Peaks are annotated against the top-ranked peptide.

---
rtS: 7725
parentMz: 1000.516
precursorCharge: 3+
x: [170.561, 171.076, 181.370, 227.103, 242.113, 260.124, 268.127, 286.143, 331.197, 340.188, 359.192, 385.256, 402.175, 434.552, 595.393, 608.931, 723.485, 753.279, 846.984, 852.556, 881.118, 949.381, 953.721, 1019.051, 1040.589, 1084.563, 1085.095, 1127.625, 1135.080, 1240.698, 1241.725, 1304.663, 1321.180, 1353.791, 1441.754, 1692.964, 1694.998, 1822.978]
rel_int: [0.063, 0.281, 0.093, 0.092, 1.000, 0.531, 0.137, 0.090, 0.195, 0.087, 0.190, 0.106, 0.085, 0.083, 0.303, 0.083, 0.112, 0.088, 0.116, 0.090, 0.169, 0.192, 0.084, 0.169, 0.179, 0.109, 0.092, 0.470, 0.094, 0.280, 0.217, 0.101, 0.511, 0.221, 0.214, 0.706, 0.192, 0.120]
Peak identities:
y3: 385.26
y5: 595.39
y6: 723.49
y9: 1040.59
y10: 1127.63
y11: 1240.70
y12: 1353.79
y15: 1692.96
y15(2+): 846.98
y18(2+): 1019.05
y19(2+): 1084.56
y24(2+): 1321.18
b3: 260.12
b4: 359.19
b2-18: 171.08
b3-18: 242.11
a4: 331.20
int EP: 227.10
int PEL: 340.19
Call: TSAVPSTSTMSQEPELLISGMEKPLPLR
Confidence: 90%
Share of listed intensity explained: 71%; Backbone bonds with an ion: 12 of 27; From protein: Stimulator of interferon genes protein (STING1, Q86WV6); Organism: Homo sapiens; Precursor neutral mass: 2998.526 Da; Order taken from the database: T1-A3, P5-T9, S11-E13, P14-L16, G20-E22, P24-L25, P26-R28

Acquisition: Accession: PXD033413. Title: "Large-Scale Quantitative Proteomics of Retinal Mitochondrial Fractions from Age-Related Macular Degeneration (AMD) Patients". The biological source of the sample is Homo sapiens. Sample details: material: retinal pigment epithelium, organelle-enriched fraction; clinical group: early AMD (Minnesota Grading System stage 2). Digestion enzyme: trypsin. Mass spectrometer: Orbitrap Fusion Lumos.